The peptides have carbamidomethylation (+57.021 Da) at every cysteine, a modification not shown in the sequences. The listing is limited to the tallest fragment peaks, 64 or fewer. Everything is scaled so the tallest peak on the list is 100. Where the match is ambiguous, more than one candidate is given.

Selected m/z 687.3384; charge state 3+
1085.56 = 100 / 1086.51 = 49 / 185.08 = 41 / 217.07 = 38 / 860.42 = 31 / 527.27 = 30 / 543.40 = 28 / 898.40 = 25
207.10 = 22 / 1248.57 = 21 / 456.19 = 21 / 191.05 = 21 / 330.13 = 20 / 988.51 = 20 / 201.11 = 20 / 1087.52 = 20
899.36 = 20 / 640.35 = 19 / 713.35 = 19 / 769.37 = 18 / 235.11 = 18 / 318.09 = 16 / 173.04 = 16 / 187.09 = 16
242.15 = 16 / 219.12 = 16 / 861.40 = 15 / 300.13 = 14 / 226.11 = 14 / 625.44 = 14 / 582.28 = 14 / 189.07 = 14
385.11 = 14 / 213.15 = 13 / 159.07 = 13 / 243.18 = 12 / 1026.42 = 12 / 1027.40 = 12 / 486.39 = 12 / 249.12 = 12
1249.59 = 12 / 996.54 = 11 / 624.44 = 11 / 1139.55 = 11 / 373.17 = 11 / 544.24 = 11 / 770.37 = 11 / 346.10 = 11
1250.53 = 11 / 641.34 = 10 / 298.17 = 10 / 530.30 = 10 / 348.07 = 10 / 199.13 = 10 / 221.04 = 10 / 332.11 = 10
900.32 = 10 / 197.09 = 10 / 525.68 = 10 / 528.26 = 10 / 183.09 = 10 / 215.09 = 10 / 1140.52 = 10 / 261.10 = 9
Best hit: FSETFSLYPQFMFHLR[Label:13C(6)15N(4)]
Probability correct: 99%
Formula: C93[13C]6H136N18[15N]4O24S
Calculated monoisotopic mass: 2058.9901 Da
Precursor error: +1.6 ppm
Bonds covered: 9 of 15
Source protein: Protein transport protein Sec23A (SEC23A, Q15436)
Taxon: Homo sapiens
Observed mass: 2058.993 Da
Order not fixed by the main ion series: F1-S2, E3-L7, F13-H14
Marked peaks:
1085.56 = 100 y8 / 1086.51 = 49 y8 isotope / 185.08 = 41 y1 / 217.07 = 38 b2-H2O / 860.42 = 31 y6 / 527.27 = 30 unassigned / 543.40 = 28 y8++ / 898.40 = 25 unassigned
207.10 = 22 a2 / 1248.57 = 21 y9 / 456.19 = 21 unassigned / 191.05 = 21 unassigned / 330.13 = 20 unassigned / 988.51 = 20 y7 / 201.11 = 20 unassigned / 1087.52 = 20 unassigned
899.36 = 20 unassigned / 640.35 = 19 unassigned / 713.35 = 19 y5 / 769.37 = 18 unassigned / 235.11 = 18 b2 / 318.09 = 16 unassigned / 173.04 = 16 unassigned / 187.09 = 16 unassigned
242.15 = 16 unassigned / 219.12 = 16 unassigned / 861.40 = 15 y6 isotope / 300.13 = 14 unassigned / 226.11 = 14 unassigned / 625.44 = 14 unassigned / 582.28 = 14 y4 / 189.07 = 14 unassigned
385.11 = 14 unassigned / 213.15 = 13 unassigned / 159.07 = 13 unassigned / 243.18 = 12 unassigned / 1026.42 = 12 unassigned / 1027.40 = 12 unassigned / 486.39 = 12 unassigned / 249.12 = 12 unassigned
1249.59 = 12 y9 isotope / 996.54 = 11 unassigned / 624.44 = 11 unassigned / 1139.55 = 11 unassigned / 373.17 = 11 unassigned / 544.24 = 11 unassigned / 770.37 = 11 unassigned / 346.10 = 11 b3-H2O
1250.53 = 11 unassigned / 641.34 = 10 unassigned / 298.17 = 10 y2 / 530.30 = 10 unassigned / 348.07 = 10 unassigned / 199.13 = 10 unassigned / 221.04 = 10 unassigned / 332.11 = 10 unassigned
900.32 = 10 unassigned / 197.09 = 10 unassigned / 525.68 = 10 unassigned / 528.26 = 10 unassigned / 183.09 = 10 unassigned / 215.09 = 10 unassigned / 1140.52 = 10 unassigned / 261.10 = 9 unassigned

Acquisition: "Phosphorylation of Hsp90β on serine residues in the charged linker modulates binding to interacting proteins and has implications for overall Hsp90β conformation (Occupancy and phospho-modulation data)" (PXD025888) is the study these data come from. Sample source (organism): Homo sapiens. Spectra from Orbitrap Fusion. Fragment masses are of low resolution, good to about 0.5 m/z.